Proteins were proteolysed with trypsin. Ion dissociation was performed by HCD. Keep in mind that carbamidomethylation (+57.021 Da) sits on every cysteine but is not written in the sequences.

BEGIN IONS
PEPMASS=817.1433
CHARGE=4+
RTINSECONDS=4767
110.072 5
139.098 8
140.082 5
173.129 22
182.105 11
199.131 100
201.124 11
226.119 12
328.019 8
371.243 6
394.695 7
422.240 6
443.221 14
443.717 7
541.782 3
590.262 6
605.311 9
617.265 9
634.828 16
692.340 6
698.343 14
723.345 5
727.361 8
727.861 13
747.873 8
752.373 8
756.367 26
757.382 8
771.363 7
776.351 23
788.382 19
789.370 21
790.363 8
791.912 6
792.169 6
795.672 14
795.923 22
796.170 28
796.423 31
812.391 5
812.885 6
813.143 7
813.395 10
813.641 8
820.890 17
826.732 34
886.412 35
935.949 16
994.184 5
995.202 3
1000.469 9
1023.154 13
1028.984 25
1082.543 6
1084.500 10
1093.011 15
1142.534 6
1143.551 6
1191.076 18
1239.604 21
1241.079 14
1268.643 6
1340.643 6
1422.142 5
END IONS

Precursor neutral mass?
From (m/z − 1.00728) × 4 we get 3264.544 Da.

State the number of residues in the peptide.
It has 30 residues.

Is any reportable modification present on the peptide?
Yes. To report: acetylation on the N-terminus.

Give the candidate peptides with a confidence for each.
  (+42.01)-RPQYSNPPVQGEVMEGADNQGAGEQGRPVR 0.99

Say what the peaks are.
PQ internal 226.12
y3 371.24
b6^2 394.70
PPVQ internal 422.24
b7^2 443.22
PQYSN internal 590.26
b10^2 605.31
y12^2 634.83
y13^2 692.34
b12^2 698.34
y14^2 727.86
b13^2 747.87
y15^2 756.37
b6 788.38
y16-17^2 812.39
prec-17^4 812.89
prec-17^4 isotope 813.14
b14^2 813.40
y16^2 820.89
y24^3 826.73
y17^2 886.41
y18^2 935.95
y19^2 1000.47
y29^3 1023.15
y20^2 1028.98
y21-17^2 1084.50
y21^2 1093.01
y22^2 1142.53
y23^2 1191.08
y24^2 1239.60
y12 1268.64